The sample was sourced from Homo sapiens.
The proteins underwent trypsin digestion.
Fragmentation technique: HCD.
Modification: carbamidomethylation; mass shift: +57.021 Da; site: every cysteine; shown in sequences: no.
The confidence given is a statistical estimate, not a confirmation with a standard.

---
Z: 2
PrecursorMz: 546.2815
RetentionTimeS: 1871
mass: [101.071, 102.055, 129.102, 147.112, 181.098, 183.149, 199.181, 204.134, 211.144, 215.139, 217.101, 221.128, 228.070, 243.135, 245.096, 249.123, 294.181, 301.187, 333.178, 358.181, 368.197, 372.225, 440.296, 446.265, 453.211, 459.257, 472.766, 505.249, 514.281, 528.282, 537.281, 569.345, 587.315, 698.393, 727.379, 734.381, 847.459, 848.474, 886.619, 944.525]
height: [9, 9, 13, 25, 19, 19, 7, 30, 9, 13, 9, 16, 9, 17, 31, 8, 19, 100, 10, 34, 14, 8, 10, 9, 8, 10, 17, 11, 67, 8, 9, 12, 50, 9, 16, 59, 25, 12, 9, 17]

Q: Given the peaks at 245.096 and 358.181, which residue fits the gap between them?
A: They sit 113.085 apart, and that matches leucine or isoleucine (L/I) (residue mass 113.084).

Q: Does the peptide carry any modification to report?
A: Yes. Modification(s): oxidation on M1.

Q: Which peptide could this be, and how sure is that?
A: M[Oxidation]PLFGASAPGK
Probability: 99%

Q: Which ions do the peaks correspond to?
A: y1+ = 147.112, y2+ = 204.134, y3+ = 301.187, y4+ = 372.225, y5+ = 459.257, y7+ = 587.315, y8+ = 734.381, y9+ = 847.459, y10+ = 944.525, y10++ = 472.766, b2+ = 245.096, b3+ = 358.181, b4+ = 505.249, y1-H2O+ = 129.102, y5-H2O++ = 221.128, b2-CH4SO+ = 181.098, b3-CH4SO+ = 294.181, b8-CH4SO+ = 727.379, a2+ = 217.101, precursor-CH4SO++ = 514.281, precursor-H2O++ = 537.281, internal PL-CO = 183.149, internal PL = 211.144

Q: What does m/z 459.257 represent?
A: m/z 459.257 is labelled y5+, which refers to the last 5 residues (SAPGK), charge 1+.

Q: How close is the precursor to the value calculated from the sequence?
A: Against the calculated m/z of 546.2813, the error is +0.3 ppm.